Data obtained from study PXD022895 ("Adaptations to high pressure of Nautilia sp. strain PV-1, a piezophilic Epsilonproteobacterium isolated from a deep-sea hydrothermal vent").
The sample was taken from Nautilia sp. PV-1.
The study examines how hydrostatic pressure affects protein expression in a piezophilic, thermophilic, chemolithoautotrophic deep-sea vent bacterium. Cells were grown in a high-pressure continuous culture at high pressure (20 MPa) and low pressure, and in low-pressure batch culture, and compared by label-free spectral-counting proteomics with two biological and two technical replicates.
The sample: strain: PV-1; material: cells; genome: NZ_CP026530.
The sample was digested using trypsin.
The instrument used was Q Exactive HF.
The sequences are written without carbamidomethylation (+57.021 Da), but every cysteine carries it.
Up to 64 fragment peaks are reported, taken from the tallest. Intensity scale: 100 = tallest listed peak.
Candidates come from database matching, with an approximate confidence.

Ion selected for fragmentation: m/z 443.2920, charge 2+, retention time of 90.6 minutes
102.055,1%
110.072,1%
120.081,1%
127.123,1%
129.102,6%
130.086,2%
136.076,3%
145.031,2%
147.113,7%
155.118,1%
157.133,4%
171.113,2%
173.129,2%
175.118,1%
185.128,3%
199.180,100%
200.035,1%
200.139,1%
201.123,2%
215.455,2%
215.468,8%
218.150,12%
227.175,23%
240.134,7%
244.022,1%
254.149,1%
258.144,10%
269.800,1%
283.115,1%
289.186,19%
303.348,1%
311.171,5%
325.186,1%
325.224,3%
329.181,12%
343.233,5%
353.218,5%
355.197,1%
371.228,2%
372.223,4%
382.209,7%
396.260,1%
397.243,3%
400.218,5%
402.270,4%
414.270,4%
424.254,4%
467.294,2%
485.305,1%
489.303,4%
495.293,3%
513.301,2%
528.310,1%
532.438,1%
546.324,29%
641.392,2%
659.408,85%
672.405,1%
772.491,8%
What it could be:
  LILGSIAAK [confident]
Molecular formula: C41H76N10O11
Theoretical neutral mass: 884.5695 Da
Cleavages seen: 8 of 8
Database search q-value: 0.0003
Protein match: 1-(5-phosphoribosyl)-5-[(5-phosphoribosylamino)methylideneamino] imidazole-4-carboxamide isomerase (hisA, B9L7G2)
Residues: 100-108
Order not shown by the fragments: none
Ion assignments: 129.10 [y1-H2O]; 130.09 [y1-NH3]; 147.11 [y1]; 157.13 [int(IA-CO)]; 171.11 [int(LG)]; 185.13 [int(IA)]; 199.18 [a2]; 200.14 [y2-H2O]; 201.12 [y2-NH3]; 218.15 [y2]; 227.18 [b2]; 240.13 [int(LGS-H2O)]; 258.14 [int(LGS)]; 289.19 [y3]; 329.18 [int(GSIA)]; 371.23 [int(ILGS)]; 402.27 [y4]; 489.30 [y5]; 528.31 [y6-H2O]; 546.32 [y6]; 641.39 [y7-H2O]; 659.41 [y7]; 772.49 [y8]